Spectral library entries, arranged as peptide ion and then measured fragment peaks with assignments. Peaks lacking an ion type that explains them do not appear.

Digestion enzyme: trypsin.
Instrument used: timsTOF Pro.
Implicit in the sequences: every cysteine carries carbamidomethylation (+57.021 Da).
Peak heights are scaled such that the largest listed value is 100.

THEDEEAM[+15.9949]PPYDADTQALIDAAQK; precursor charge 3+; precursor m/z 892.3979
346.206, 2 = y3
417.245, 2 = y4
473.200, 5 = int PPYD
480.168, 4 = b8(2+)
528.702, 3 = b9(2+)
529.794, 5 = y10(2+)
532.270, 10 = y5
544.239, 4 = int PPYDA
562.210, 2 = int PYDAD
612.227, 3 = b5
645.353, 19 = y6
658.756, 5 = b11(2+)
659.265, 11 = int PPYDAD
741.265, 5 = b6
751.784, 2 = b13(2+)
758.438, 22 = y7
810.393, 3 = y15(2+)
812.301, 14 = b7
829.475, 14 = y8
941.332, 4 = b8-H2O
957.532, 7 = y9
959.337, 63 = b8
1056.387, 3 = b9
1058.573, 5 = y10
1431.536, 6 = b12
1502.573, 4 = b13
1503.572, 4 = b13 iso1
1619.788, 6 = y15
1698.822, 18 = y16-H2O
1716.841, 100 = y16
1718.649, 12 = b15
1828.683, 3 = b16-H2O
1845.875, 8 = y17-H2O
1846.697, 8 = b16
1863.881, 5 = y17
1917.738, 20 = b17
2143.915, 5 = b19
2329.965, 3 = b21
2675.181, 16 = precursor
Confidence: 0.99

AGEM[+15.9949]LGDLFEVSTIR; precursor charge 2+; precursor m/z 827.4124
258.107, 14 = b3
277.082, 5 = int EM[+15.9949]
389.245, 11 = y3
405.143, 32 = b4
476.278, 28 = y4
490.230, 40 = a5
518.226, 30 = b5
557.237, 6 = b6-H2O
575.250, 12 = b6
575.349, 33 = y5
672.259, 7 = b7-H2O
690.275, 21 = b7
698.856, 24 = y12(2+)
704.388, 44 = y6
775.359, 12 = a8
785.353, 51 = b8-H2O
791.897, 5 = y14(2+)
803.355, 19 = b8
818.408, 18 = precursor-H2O(2+)
818.903, 26 = precursor-NH3(2+)
851.458, 70 = y7
964.541, 36 = y8
1079.570, 45 = y9
1118.589, 9 = y10-H2O
1136.591, 97 = y10
1249.671, 12 = y11
1250.673, 15 = y11 iso1
1653.805, 100 = precursor
Confidence: 0.99